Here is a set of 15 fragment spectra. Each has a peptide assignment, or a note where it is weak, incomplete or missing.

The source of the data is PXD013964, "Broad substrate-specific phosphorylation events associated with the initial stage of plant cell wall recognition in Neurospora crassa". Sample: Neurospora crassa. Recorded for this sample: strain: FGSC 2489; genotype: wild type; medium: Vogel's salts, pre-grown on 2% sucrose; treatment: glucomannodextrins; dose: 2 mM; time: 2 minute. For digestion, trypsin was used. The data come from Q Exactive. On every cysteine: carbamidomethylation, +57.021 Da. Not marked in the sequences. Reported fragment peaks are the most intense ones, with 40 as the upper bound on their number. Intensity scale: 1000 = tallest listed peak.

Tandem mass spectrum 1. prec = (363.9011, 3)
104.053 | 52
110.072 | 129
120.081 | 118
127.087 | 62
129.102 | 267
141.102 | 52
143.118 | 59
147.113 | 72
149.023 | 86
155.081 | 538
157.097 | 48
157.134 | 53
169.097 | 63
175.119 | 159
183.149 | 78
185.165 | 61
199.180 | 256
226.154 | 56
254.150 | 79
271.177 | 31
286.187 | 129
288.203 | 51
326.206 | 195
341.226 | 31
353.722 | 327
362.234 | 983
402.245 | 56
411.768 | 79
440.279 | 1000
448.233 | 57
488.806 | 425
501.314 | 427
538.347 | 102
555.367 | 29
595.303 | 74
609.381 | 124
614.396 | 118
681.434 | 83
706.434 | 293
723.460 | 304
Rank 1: LPGVPALR[Methyl]PR (35%) / LPGVPALRPR[Methyl] (20%)
These differ only in where the modification sits.
Measured neutral mass: 1088.681 Da
Ions assigned (top candidate): 127.087: internal PG-CO, 129.102: internal GV-CO, 141.102: internal PA-CO, 155.081: internal PG, 157.097: internal GV, 169.097: internal PA, 175.119: y1, 183.149: a2, 254.150: internal PGV, 326.206: y9 3+, 353.722: y6-NH3 2+, 362.234: y6 2+, 411.768: y7 2+, 440.279: y8 2+, 488.806: y9 2+, 538.347: y4-NH3, 555.367: y4, 609.381: y5-NH3, 706.434: y6-NH3, 723.460: y6

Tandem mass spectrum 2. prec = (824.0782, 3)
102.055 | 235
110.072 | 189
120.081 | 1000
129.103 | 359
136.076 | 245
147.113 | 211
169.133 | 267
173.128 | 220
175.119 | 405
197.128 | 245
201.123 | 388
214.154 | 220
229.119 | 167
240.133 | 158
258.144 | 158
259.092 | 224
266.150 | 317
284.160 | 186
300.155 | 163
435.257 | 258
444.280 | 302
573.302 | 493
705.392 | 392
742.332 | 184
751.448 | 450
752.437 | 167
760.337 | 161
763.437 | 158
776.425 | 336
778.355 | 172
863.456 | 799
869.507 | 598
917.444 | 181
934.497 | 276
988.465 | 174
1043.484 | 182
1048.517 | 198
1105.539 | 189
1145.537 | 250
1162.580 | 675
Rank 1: VTGSSTSSAPVSFVGGNASATTNTLR picked at isotope +1 (90%)
Explained intensity: 51% | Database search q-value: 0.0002 | From protein: Cullin binding protein CanA (NCU08875, V5IKW9) | Measured neutral mass: 2469.213 Da (M+1 peak)
Ions assigned: 120.081: immonium F, 169.133: internal PV-CO, 173.128: a2, 175.119: y1, 197.128: internal PV, 201.123: b2, 240.133: b3-H2O, 258.144: b3, 266.150: internal PVS-H2O, 284.160: internal PVS, 705.392: y6, 760.337: b9-H2O, 776.425: y7, 778.355: b9, 863.456: y8, 934.497: y9, 1162.580: y12

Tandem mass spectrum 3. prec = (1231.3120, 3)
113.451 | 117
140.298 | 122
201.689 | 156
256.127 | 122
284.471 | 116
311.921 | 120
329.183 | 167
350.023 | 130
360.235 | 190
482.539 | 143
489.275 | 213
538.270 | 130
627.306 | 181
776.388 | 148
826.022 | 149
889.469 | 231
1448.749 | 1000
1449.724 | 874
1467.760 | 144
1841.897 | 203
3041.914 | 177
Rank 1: TGLGSSAALVTALTASLLSHYLDPSLFDLATDEGKR picked at isotope +1 (60%)
Measured neutral mass: 3690.914 Da (M+1 peak)
Ions assigned: 329.183: b4, 360.235: y3, 489.275: y4, 627.306: b8-H2O, 776.388: y7, 889.469: y8, 1448.749: y13

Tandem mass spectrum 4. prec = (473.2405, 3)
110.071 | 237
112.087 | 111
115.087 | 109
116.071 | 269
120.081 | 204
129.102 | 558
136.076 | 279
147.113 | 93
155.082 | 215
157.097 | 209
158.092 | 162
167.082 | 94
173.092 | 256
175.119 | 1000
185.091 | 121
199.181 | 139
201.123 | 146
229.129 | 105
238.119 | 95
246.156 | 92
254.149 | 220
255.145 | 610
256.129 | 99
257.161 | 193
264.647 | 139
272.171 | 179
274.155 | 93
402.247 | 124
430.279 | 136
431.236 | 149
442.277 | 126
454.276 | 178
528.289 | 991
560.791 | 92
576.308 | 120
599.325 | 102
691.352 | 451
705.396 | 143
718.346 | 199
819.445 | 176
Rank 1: EAPSAE[Methyl]KYPNAAR (80%)
Measured neutral mass: 1416.700 Da
Ions assigned: 112.087: immonium R-NH3, 136.076: immonium Y, 157.097: internal PS-CO, 158.092: y1-NH3, 167.082: internal PS-H2O, 173.092: a2, 175.119: y1, 185.091: internal PS, 229.129: y2-NH3, 238.119: internal APS-H2O, 246.156: y2, 256.129: internal APS, 264.647: y5 2+, 431.236: y4, 528.289: y5, 560.791: y10 2+, 691.352: y6, 819.445: y7

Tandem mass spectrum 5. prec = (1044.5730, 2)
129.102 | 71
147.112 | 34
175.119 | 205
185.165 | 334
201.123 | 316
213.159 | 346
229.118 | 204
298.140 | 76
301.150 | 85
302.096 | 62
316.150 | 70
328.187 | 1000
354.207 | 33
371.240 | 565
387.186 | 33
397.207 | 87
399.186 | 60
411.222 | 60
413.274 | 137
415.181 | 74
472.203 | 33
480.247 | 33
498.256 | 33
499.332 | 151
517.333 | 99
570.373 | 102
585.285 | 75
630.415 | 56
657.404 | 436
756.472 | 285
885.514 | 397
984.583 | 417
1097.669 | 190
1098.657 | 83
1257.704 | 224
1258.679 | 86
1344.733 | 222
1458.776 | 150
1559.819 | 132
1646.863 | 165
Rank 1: VLDISTNSCIVEVSAKPVR picked at isotope +1 (99%)
Explained intensity: 83% | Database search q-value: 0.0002 | From protein: Acetolactate synthase small subunit (ilv-4, Q1K5I3) | Measured neutral mass: 2087.131 Da (M+1 peak)
Ions assigned: 175.119: y1, 185.165: a2, 201.123: internal IS, 213.159: b2, 229.118: internal LD, 298.140: internal DIS-H2O, 316.150: internal DIS, 328.187: b3, 371.240: y3, 387.186: internal EVSA, 499.332: y4, 570.373: y5, 657.404: y6, 756.472: y7, 885.514: y8, 984.583: y9, 1097.669: y10, 1257.704: y11, 1344.733: y12, 1458.776: y13, 1559.819: y14, 1646.863: y15

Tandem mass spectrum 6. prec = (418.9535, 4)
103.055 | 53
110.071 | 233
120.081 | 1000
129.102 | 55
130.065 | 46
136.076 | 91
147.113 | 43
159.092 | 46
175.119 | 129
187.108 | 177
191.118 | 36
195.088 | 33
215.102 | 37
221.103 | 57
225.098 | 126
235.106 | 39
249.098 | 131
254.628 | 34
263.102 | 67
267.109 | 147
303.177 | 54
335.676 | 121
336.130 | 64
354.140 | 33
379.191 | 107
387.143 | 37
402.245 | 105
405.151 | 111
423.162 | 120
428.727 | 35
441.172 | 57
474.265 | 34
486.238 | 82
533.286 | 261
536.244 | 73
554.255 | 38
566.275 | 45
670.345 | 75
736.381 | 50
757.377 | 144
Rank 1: EHSSIFDVSHMVQR picked at isotope +1 (99%)
Explained intensity: 82% | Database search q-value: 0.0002 | From protein: Aminomethyltransferase (NCU02727, Q7SGC2) | Measured neutral mass: 1671.785 Da (M+1 peak)
Ions assigned: 110.071: immonium H, 120.081: immonium F, 175.119: y1, 187.108: internal VS, 215.102: internal DV, 225.098: internal HS, 235.106: internal FD-CO, 249.098: b2-H2O, 263.102: internal FD, 267.109: b2, 303.177: y2, 335.676: y5 2+, 336.130: b3-H2O, 354.140: b3, 379.191: y6 2+, 402.245: y3, 423.162: b4-H2O, 428.727: y7 2+, 441.172: b4, 486.238: y8 2+, 533.286: y4, 536.244: b5-H2O, 554.255: b5, 670.345: y5, 757.377: y6

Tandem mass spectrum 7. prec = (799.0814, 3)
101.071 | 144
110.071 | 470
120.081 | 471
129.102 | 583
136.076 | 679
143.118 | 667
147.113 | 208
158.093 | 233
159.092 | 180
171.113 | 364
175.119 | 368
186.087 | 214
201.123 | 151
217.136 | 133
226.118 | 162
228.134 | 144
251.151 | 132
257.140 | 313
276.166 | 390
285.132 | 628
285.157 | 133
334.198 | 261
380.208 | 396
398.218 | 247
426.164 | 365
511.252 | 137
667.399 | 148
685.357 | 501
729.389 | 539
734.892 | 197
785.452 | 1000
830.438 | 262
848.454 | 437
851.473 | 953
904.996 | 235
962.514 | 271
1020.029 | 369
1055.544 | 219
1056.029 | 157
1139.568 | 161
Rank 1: VAMLNTN[Deamidated]EAVATSQLPSPPLQGR (25%) / VAMLN[Deamidated]TNEAVATSQLPSPPLQGR (25%) / VAMLNTNEAVATSQLPSPPLQGR picked at isotope +1 (5%) / VAMLNTNEAVATSQ[Deamidated]LPSPPLQGR (5%)
The extra dalton could be deamidation or an isotope peak.
Measured neutral mass: 2394.222 Da
Ions assigned (top candidate): 101.071: immonium Q, 143.118: a2, 158.093: y1-NH3, 171.113: b2, 175.119: y1, 334.198: y6 2+, 851.473: y8

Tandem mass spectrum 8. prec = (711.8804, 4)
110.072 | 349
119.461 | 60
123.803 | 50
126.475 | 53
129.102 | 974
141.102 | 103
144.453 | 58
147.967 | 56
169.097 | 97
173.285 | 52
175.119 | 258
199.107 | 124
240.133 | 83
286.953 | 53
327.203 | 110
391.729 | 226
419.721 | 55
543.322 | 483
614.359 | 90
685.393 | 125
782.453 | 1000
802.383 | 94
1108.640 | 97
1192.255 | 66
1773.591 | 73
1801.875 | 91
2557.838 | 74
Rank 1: LKSDHHVTVDHAGHSIPTKPAAPASIR picked at isotope +2 (60%)
Measured neutral mass: 2843.492 Da (M+2 peak)
Ions assigned: 110.072: immonium H, 141.102: internal PA-CO, 169.097: internal PA, 175.119: y1, 199.107: internal PT, 240.133: internal PAA, 327.203: internal PTK, 391.729: y8 2+, 543.322: y5, 614.359: y6, 685.393: y7, 782.453: y8, 802.383: b15-H2O 2+, 1108.640: y11

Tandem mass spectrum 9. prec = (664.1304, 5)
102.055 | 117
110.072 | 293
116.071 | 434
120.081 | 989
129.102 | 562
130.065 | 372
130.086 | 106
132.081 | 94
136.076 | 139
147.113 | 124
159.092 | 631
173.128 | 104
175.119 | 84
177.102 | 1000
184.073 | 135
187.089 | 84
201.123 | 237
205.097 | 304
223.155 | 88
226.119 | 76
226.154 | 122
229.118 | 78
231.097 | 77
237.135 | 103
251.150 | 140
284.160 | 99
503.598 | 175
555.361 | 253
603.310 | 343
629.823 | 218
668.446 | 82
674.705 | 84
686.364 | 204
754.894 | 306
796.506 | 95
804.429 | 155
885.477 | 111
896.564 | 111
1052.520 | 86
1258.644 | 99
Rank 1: GFEWDKEESWTSLLVHLSTNAGPKPAGGSSK picked at isotope +1 (90%)
Explained intensity: 76% | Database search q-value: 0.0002 | From protein: DUF6699 domain-containing protein (NCU05498, Q7S6U1) | Measured neutral mass: 3315.616 Da (M+1 peak)
Ions assigned: 102.055: immonium E, 110.072: immonium H, 120.081: immonium F, 129.102: y1-H2O, 130.086: y1-NH3, 147.113: y1, 159.092: immonium W, 173.128: internal SL-CO, 177.102: a2, 187.089: b2-H2O, 201.123: internal SL, 205.097: b2, 223.155: internal HL-CO, 226.119: internal AGP, 226.154: internal PK, 237.135: internal VH, 251.150: internal HL, 503.598: y16 3+, 603.310: y7, 629.823: y14 2+, 674.705: y21 3+, 686.364: y15 2+, 754.894: y16 2+, 804.429: y17 2+, 885.477: y10, 1258.644: y14

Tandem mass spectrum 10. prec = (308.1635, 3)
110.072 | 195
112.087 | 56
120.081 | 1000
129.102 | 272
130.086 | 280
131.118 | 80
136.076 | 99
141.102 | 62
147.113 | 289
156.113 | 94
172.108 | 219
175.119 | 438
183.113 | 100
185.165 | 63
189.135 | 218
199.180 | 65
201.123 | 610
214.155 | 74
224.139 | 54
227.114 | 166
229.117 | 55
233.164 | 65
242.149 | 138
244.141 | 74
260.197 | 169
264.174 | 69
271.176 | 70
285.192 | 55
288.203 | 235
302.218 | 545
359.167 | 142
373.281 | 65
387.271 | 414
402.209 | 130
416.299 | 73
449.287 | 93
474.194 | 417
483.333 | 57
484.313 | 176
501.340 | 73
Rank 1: SRDDFLR[Methyl] (90%)
Mass error: +2.0 ppm | Explained intensity: 40% | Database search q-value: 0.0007 | From protein: Ribosomal protein Srp1 (NCU01948, Q7SDY8) | Measured neutral mass: 921.469 Da
Ions assigned: 112.087: immonium R-NH3, 120.081: immonium F, 172.108: y1-NH3, 189.135: y1, 227.114: b2-NH3, 244.141: b2, 285.192: y2-NH3, 302.218: y2, 359.167: b3, 449.287: y3, 474.194: b4

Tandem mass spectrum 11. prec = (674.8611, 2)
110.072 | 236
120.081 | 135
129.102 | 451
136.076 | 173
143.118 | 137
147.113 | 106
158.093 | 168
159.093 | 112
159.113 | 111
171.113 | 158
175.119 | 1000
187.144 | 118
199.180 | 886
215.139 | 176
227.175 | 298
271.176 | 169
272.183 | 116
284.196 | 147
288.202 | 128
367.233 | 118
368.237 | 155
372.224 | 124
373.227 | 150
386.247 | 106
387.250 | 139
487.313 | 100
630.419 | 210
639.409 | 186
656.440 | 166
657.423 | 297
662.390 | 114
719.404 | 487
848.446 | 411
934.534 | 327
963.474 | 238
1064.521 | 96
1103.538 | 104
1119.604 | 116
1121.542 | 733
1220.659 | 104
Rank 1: ILGTDEGSSSILR picked at isotope +1 (99%)
Explained intensity: 57% | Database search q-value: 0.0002 | From protein: Rho GTPase activator Rga (NCU07688, V5INV2) | Measured neutral mass: 1347.708 Da (M+1 peak)
Ions assigned: 143.118: internal LG-CO, 158.093: y1-NH3, 171.113: internal LG, 175.119: y1, 199.180: a2, 227.175: b2, 271.176: y2-NH3, 284.196: b3, 288.202: y2, 367.233: b4-H2O, 719.404: y7, 848.446: y8, 963.474: y9, 1064.521: y10, 1103.538: y11-H2O, 1121.542: y11

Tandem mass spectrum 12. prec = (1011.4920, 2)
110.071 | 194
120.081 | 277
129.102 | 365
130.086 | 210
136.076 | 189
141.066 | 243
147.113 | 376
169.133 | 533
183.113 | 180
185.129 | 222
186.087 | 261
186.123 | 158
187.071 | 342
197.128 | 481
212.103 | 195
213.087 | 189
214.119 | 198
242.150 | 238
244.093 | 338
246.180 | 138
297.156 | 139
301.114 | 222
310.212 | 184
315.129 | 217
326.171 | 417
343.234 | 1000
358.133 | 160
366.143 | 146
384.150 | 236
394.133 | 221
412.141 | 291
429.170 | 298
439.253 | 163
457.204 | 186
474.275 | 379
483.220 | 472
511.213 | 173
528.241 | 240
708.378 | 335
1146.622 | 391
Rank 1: AGGENVTMN[Deamidated]PDLISFMPVK picked at isotope +1 (70%) / AGGENVTMNPDLISFMPVK picked at isotope +2 (15%)
The extra dalton could be deamidation or an isotope peak.
From protein: Tyrosine--tRNA ligase, mitochondrial (cyt-18, P12063) | Measured neutral mass: 2020.969 Da (M+1 peak)
Ions assigned (top candidate): 120.081: immonium F, 129.102: y1-H2O, 130.086: y1-NH3, 147.113: y1, 169.133: internal PV-CO, 186.087: b3, 186.123: internal NV-CO, 187.071: internal GE, 197.128: internal PV, 213.087: internal N[Deamidated]P, 214.119: internal NV, 244.093: internal EN, 246.180: y2, 301.114: internal GEN, 315.129: b4, 326.171: internal PDL, 343.234: y3, 358.133: internal GGEN, 412.141: b5-NH3, 429.170: b5, 439.253: internal PDLI, 474.275: y4, 511.213: b6-NH3, 528.241: b6, 708.378: y6, 1146.622: y10

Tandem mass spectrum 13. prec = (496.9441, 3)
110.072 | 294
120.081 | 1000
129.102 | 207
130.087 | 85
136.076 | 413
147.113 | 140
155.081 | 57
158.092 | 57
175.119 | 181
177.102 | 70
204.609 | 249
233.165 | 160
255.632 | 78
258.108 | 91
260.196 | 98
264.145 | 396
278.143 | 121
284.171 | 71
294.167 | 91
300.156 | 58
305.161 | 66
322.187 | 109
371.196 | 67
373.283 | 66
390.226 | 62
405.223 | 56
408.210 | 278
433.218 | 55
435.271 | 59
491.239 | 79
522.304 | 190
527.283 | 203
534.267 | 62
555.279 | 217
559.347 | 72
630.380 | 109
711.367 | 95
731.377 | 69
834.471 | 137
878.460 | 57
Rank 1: RHNFVGFAGEILK picked at isotope +1 (99%)
Explained intensity: 60% | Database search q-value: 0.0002 | From protein: Ubiquitin carboxyl-terminal hydrolase (NCU03704, Q1K7Z3) | Measured neutral mass: 1487.810 Da (M+1 peak)
Ions assigned: 110.072: immonium H, 120.081: immonium F, 129.102: y1-H2O, 130.087: y1-NH3, 147.113: y1, 204.609: b3 2+, 258.108: internal AGE, 260.196: y2, 278.143: b4 2+, 294.167: b2, 300.156: internal GEI, 373.283: y3, 408.210: b3, 527.283: a4, 555.279: b4, 559.347: y5, 630.380: y6, 711.367: b6, 834.471: y8

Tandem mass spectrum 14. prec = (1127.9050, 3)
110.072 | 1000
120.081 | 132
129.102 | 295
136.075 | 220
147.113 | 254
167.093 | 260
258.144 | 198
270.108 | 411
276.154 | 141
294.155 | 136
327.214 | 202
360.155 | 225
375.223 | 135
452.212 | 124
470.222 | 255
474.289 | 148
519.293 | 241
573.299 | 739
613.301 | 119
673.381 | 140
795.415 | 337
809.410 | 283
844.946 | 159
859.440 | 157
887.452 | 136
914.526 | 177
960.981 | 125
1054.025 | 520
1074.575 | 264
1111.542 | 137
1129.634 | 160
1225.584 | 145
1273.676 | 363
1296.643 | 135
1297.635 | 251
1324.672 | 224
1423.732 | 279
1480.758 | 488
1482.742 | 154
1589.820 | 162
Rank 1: GIRPFTFYEGGVVGHVGFADPFDAGLAQVVEK picked at isotope +2 (99%)
Explained intensity: 65% | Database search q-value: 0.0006 | From protein: S-methyl-5'-thioadenosine phosphorylase (NCU03963, Q7RZA5) | Measured neutral mass: 3380.693 Da (M+2 peak)
Ions assigned: 110.072: immonium H, 120.081: immonium F, 129.102: y1-H2O, 136.075: immonium Y, 147.113: y1, 258.144: y2-H2O, 276.154: y2, 294.155: internal VGH, 327.214: b3, 360.155: internal DPF, 375.223: y3, 474.289: y4, 613.301: b11 2+, 673.381: y6, 809.410: b15 2+, 887.452: b17 2+, 914.526: y9, 960.981: b18 2+, 1054.025: b20 2+, 1111.542: b9, 1225.584: b11, 1273.676: y12, 1297.635: b25 2+, 1324.672: b12, 1423.732: b13, 1480.758: b14

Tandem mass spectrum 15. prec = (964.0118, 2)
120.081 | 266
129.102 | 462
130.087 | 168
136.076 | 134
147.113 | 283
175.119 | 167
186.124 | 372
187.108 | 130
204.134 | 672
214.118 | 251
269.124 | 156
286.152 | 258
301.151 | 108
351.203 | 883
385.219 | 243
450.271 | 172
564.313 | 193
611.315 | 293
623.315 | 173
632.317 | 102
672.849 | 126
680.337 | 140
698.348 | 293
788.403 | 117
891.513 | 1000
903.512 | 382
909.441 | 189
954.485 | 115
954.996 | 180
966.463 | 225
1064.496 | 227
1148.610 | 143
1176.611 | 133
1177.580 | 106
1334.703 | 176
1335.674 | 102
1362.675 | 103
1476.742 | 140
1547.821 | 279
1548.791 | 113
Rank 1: ERVPESPNGPLSVNVFGK picked at isotope +1 (99%)
Explained intensity: 70% | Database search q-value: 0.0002 | From protein: Dihydroorotate reductase PyrE (NCU06532, Q7S895) | Measured neutral mass: 1926.009 Da (M+1 peak)
Ions assigned: 120.081: immonium F, 129.102: y1-H2O, 130.087: y1-NH3, 147.113: y1, 186.124: y2-H2O, 187.108: y2-NH3, 204.134: y2, 214.118: internal VN, 269.124: b2-NH3, 286.152: b2, 301.151: internal SVN, 351.203: y3, 385.219: b3, 450.271: y4, 564.313: y5, 611.315: b5, 623.315: b12-H2O 2+, 632.317: b12 2+, 672.849: b13-H2O 2+, 680.337: b6-H2O, 698.348: b6, 788.403: b15 2+, 909.441: b8, 954.996: precursor-NH3 2+, 966.463: b9, 1148.610: a11, 1176.611: b11, 1476.742: b14